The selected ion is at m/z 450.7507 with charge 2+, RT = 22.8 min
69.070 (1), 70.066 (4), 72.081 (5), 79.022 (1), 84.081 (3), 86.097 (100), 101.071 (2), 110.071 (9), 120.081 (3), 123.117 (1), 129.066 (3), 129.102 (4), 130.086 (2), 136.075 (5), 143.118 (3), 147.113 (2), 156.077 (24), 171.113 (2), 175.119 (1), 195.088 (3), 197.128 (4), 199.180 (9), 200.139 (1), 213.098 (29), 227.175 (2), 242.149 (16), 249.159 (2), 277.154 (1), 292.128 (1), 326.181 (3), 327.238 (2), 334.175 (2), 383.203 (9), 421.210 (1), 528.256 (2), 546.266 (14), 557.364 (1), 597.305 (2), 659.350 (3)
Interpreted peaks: 86.097 imm L/I; 101.071 a2; 110.071 imm H; 129.066 b2; 136.075 imm Y; 143.118 int GL-CO; 156.077 y1; 171.113 int GL; 195.088 y2-H2O; 199.180 int LI-CO; 213.098 y2; 227.175 int LI; 242.149 b3; 249.159 int IY-CO; 277.154 int IY; 326.181 y3; 334.175 int IYG; 383.203 y4; 546.266 y5; 659.350 y6
Best candidate: AGLIYGIGH
Chance of being right: 99%
Modified residues: none
Intensity explained: 85%
Bonds covered: 7 of 8
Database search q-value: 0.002
From protein: Citrate synthase (Cthe_3027, A3DJU4)
Peptide ends: one end was not made by the enzyme

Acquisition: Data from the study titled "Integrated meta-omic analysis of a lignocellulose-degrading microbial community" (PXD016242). A cellulose-degrading, methane-producing microbial consortium (SEM1b) enriched from a biogas reactor was grown on spruce cellulose and sampled over its life cycle at eight time points in triplicate flasks. Metaproteomics, with metatranscriptomics and metabolomics, was used to estimate absolute protein and RNA levels and protein-to-RNA ratios per population over time. Sample conditions: organism: SEM1b microbial consortium (Ruminiclostridium thermocellum, Coprothermobacter proteolyticus, Methanothermobacter thermautotrophicus and others); material: cells from culture; medium: spruce cellulose medium; time: 13 h. The proteins underwent trypsin digestion. Data were collected with HCD fragmentation on Q Exactive.